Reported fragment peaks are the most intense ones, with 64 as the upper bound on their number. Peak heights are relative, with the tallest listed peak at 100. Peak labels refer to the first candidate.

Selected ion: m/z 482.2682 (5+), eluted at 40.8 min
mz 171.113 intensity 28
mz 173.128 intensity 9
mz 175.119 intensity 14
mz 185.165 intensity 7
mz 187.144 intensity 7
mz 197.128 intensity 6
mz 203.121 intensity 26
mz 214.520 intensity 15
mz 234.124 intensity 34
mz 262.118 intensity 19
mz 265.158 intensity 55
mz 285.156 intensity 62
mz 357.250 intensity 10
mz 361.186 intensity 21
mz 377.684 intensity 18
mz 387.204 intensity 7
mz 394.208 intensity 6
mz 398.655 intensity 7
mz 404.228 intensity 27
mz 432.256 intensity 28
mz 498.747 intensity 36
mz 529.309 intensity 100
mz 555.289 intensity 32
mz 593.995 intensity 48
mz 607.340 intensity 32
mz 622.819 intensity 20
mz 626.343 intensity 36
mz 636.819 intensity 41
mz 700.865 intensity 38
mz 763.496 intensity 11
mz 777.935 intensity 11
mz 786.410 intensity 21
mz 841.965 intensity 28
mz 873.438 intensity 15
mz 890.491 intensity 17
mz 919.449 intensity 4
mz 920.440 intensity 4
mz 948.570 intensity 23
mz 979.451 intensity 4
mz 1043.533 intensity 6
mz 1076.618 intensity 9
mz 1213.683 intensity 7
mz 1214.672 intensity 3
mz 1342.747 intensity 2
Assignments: y3 at 357.250 | y6 at 763.496 | y8 at 948.570 | y9 at 1076.618 | y10 at 1213.683 | y10^2 at 607.340 | y13^2 at 777.935 | y15^2 at 841.965 | y16^2 at 890.491 | y16^3 at 593.995 | y17^3 at 626.343 | b2 at 171.113 | b3 at 285.156 | int. VNF at 361.186
Best match: AVNFVPPGANVQHQGQHLRPLK (confidence 0.99)
Mods: none | Formula: C108H171N35O28 | Mass error: +0.6 ppm | Intensity explained: 36% | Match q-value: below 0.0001 | Protein's organism: Mus musculus | Precursor neutral mass: 2406.305 Da

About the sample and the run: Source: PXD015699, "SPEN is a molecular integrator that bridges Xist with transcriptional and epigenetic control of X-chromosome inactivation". Organism(s): Mus musculus. Sample details: material: nuclear extract; extract: GFP-trap immunoprecipitate. Digestion of the proteins employed trypsin. Spectra were acquired by HCD fragmentation; the instrument was Q Exactive HF-X.